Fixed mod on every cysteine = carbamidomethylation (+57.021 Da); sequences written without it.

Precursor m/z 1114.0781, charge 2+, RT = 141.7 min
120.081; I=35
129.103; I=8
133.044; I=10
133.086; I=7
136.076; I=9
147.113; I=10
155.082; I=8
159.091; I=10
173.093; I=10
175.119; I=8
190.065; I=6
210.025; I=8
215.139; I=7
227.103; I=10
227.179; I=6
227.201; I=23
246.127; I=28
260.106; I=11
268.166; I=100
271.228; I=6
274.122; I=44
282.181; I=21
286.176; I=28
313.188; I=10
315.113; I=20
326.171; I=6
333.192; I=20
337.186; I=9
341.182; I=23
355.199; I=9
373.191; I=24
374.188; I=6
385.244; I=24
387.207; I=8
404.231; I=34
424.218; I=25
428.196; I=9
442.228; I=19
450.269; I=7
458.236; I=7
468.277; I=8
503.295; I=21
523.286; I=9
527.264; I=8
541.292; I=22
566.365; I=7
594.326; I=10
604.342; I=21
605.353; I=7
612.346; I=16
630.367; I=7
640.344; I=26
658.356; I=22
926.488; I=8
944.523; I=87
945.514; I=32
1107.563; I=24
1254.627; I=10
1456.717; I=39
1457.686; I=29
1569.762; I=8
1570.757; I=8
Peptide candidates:
- ATLVCLISDFYPSGVTVAWK 99%
Mods: only the fixed ones
Formula: C104H159N23O29S
Calculated monoisotopic mass: 2226.1395 Da
Precursor error: +1.0 ppm
Matched intensity: 67%
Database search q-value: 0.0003
Order not shown by the fragments: A1-T2, C5-L6, S8-D9, P12-V15
Identified fragments:
- 120.081: immonium F
- 129.103: y1-H2O
- 133.044: immonium C(cam)
- 136.076: immonium Y
- 147.113: y1
- 155.082: b2-H2O
- 159.091: immonium W
- 173.093: b2
- 215.139: internal-TL
- 246.127: internal-CL-CO
- 260.106: internal-VC
- 268.166: b3-H2O
- 274.122: internal-CL
- 286.176: b3
- 333.192: y2
- 341.182: internal-PSGV
- 373.191: internal-LVC
- 385.244: b4
- 387.207: y3-NH3
- 404.231: y3
- 442.228: internal-PSGVT
- 503.295: y4
- 527.264: b5-H2O
- 604.342: y5
- 630.367: a6
- 640.344: b6-H2O
- 658.356: b6
- 944.523: y9
- 1107.563: y10
- 1254.627: y11
- 1456.717: y13

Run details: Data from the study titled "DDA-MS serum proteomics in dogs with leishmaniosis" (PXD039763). Species sampled: Canis lupus familiaris. The sample: material: serum; extract: SCX elution 100 mM NH4HCO3. Proteins were digested with trypsin. Spectra were acquired on Q Exactive.